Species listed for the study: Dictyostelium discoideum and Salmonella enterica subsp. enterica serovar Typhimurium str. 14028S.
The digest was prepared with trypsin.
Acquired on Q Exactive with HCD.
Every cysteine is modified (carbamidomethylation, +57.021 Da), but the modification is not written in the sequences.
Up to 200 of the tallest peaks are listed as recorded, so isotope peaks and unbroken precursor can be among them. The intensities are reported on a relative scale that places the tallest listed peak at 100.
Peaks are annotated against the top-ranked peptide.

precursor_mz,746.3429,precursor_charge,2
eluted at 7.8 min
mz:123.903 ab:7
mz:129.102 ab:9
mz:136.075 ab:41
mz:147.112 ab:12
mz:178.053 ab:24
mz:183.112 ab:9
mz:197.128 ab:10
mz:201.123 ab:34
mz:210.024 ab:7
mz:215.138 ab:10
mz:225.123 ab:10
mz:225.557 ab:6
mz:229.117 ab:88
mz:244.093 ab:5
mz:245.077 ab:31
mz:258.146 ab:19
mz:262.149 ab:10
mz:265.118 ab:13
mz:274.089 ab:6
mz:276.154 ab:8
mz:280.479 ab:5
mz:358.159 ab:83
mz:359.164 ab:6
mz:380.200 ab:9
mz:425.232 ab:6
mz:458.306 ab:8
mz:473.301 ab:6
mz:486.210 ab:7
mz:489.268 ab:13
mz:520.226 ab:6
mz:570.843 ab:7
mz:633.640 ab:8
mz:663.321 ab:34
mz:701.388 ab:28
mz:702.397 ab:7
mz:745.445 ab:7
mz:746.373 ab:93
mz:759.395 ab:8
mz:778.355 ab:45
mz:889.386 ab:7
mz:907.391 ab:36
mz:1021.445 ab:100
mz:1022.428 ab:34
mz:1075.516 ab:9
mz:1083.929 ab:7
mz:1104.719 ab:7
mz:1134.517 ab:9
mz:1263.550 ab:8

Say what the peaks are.
129.102 = y1-H2O, 147.112 = y1, 201.123 = a2, 229.117 = b2, 244.093 = internal-NE, 245.077 = internal-DE, 258.146 = y2-H2O, 276.154 = y2, 358.159 = b3, 359.164 = b3 isotope, 489.268 = y4, 663.321 = y6, 778.355 = y7, 889.386 = y8-H2O, 907.391 = y8, 1021.445 = y9, 1134.517 = y10, 1263.550 = y11

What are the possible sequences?
IDEINEDSSNVEK 0.99